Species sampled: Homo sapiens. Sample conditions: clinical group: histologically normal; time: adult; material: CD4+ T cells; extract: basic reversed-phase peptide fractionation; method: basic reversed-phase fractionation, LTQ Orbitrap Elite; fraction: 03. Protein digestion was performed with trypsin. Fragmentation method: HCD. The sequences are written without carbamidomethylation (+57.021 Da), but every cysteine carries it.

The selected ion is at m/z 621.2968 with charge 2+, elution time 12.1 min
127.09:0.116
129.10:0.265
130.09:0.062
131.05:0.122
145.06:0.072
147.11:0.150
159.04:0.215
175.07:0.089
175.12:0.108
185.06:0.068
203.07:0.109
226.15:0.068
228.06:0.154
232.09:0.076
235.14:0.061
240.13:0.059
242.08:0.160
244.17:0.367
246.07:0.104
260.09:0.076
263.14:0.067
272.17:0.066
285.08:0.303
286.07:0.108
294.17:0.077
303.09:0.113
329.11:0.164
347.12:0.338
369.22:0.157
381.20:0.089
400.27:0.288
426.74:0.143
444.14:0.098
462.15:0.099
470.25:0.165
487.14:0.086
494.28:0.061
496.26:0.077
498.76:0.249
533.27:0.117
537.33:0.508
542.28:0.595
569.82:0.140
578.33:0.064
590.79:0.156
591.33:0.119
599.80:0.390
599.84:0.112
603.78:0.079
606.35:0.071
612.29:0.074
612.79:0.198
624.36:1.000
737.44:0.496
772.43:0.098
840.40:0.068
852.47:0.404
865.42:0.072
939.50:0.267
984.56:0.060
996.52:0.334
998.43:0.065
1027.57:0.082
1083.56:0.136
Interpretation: (+43.01)-DSGSDLSHRPK (99%)
Elemental formula: C49H80N18O20
Calculated mass: 1240.5796 Da
Error: -0.5 ppm
Share of listed intensity explained: 78%
Order not fixed by the main ion series: none
Peak assignments:
y(1): 147.11
y(2): 244.17
y(3): 400.27
y(4): 537.33
y(5): 624.36
y(6): 737.44
y(6)(2+): 369.22
y(7): 852.47
y(7)(2+): 426.74
y(8): 939.50
y(8)(2+): 470.25
y(9): 996.52
y(9)(2+): 498.76
y(10): 1083.56
y(10)(2+): 542.28
b(1): 159.04
b(2): 246.07
b(3): 303.09
b(9): 998.43
y(1)-H2O: 129.10
y(1)-NH3: 130.09
y(2)-H2O: 226.15
y(5)-H2O: 606.35
y(10)-H2O(2+): 533.27
b(2)-H2O: 228.06
b(3)-H2O: 285.08
b(5)-H2O: 487.14
a(1): 131.05
prec-H2O(2+): 612.29
prec-NH3(2+): 612.79
internal SG: 145.06
internal SD-CO: 175.07
internal SD-H2O: 185.06
internal SD: 203.07
internal SGS: 232.09
internal GSD-H2O: 242.08
internal GSD: 260.09
internal HR: 294.17
internal SGSD: 347.12
internal SHR: 381.20
internal LSHR: 494.28